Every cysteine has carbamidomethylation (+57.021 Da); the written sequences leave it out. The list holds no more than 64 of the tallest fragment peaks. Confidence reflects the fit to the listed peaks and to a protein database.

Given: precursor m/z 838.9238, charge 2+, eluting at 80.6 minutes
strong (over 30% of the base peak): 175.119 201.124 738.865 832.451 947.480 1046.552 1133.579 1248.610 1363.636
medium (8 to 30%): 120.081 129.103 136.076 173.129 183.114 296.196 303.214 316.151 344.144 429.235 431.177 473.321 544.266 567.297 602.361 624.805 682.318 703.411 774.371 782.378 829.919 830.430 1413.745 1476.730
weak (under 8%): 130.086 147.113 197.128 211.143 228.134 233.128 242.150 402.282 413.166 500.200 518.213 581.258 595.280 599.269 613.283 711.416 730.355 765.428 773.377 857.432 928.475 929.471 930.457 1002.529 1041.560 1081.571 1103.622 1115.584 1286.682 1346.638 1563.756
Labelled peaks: 173.129: a2; 175.119: y1; 183.114: b2-H2O; 201.124: b2; 296.196: b3-H2O; 303.214: y2; 316.151: internal-SLD; 344.144: internal-LDD; 402.282: y3; 429.235: b4; 431.177: internal-SLDD; 473.321: y4; 544.266: b5; 567.297: y10(2+); 602.361: y5; 613.283: b6-H2O; 624.805: y11(2+); 682.318: y12(2+); 703.411: y6; 730.355: b7; 738.865: y13(2+); 773.377: y14-H2O(2+); 782.378: y14(2+); 829.919: p-H2O(2+); 832.451: y7; 929.471: y8-H2O; 930.457: y8-NH3; 947.480: y8; 1046.552: y9; 1115.584: y10-H2O; 1133.579: y10; 1248.610: y11; 1363.636: y12; 1476.730: y13; 1563.756: y14
Proposed sequence: LSLDDSVDETEAVKR (secure)
Mods: none
Elemental formula: C69H117N19O29
Error: +3.9 ppm
Share of listed intensity explained: 76%
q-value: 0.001
Source protein: Serrate RNA effector molecule homolog (SRRT, Q9BXP5)
Location: 157-171
Cleavage: one end was not made by the enzyme
Stretches of unproven order: none

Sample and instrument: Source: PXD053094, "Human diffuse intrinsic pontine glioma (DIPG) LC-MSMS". Material from Homo sapiens was analysed. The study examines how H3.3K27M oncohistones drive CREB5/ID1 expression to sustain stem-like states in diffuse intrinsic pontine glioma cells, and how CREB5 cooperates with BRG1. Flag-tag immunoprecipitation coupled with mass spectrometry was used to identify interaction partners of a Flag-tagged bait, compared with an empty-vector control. Experimental condition: material: anti-Flag immunoprecipitate from whole-cell lysate; extract: Flag affinity pull-down, SDS-PAGE gel bands. Protease for the digest: trypsin. Instrument used: Q Exactive HF. Fragmentation used: HCD.